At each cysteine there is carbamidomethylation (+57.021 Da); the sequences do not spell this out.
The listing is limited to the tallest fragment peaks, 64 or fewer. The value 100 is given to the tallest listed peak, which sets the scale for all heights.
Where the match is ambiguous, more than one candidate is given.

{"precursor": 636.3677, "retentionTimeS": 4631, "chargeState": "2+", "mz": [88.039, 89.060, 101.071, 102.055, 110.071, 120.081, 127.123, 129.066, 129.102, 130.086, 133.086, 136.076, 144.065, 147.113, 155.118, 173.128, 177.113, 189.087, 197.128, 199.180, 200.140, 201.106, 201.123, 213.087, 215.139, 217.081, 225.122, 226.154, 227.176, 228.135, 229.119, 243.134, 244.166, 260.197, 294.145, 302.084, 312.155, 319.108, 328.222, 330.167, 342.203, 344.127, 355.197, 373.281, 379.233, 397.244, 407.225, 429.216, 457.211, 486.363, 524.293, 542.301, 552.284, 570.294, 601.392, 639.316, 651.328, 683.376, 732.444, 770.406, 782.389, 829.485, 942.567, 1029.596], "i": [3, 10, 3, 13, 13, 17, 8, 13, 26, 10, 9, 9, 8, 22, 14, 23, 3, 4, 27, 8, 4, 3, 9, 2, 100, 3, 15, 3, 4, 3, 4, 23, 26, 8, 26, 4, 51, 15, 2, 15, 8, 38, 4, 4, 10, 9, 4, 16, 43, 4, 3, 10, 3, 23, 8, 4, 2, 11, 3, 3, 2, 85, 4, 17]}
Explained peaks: [(147.11, "y1 +K"), (260.20, "y2 +L"), (373.28, "y3 +I"), (486.36, "y4 +L"), (601.39, "y5 +D"), (829.49, "y7 +PM"), (942.57, "y8 +I"), (1029.60, "y9 +S"), (243.13, "b2 +EI"), (330.17, "b3 +S"), (129.10, "y1-H2O"), (130.09, "y1-NH3"), (225.12, "b2-H2O"), (312.16, "b3-H2O"), (102.06, "a1"), (215.14, "a2"), (173.13, "IS-CO internal"), (199.18, "LI-CO internal"), (201.12, "IS internal"), (227.18, "LI internal"), (229.12, "DL internal"), (342.20, "DLI internal"), (344.13, "PMD internal"), (429.22, "SIPM internal"), (457.21, "IPMD internal"), (570.29, "PMDLI internal"), (683.38, "PMDLIL internal"), (88.04, "imm(D)")]
Rank 1: EISIPMDLILK
Estimated probability: 0.99
Modified residues: none | Molecular formula: C58H102N12O17S | Error: +0.1 ppm | Share of listed intensity explained: 68% | Bond coverage: 8 of 10 | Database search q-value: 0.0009

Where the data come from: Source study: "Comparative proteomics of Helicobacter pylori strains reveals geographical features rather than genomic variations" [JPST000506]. Sample details: organism: Helicobacter pylori. The enzyme used for digestion was trypsin.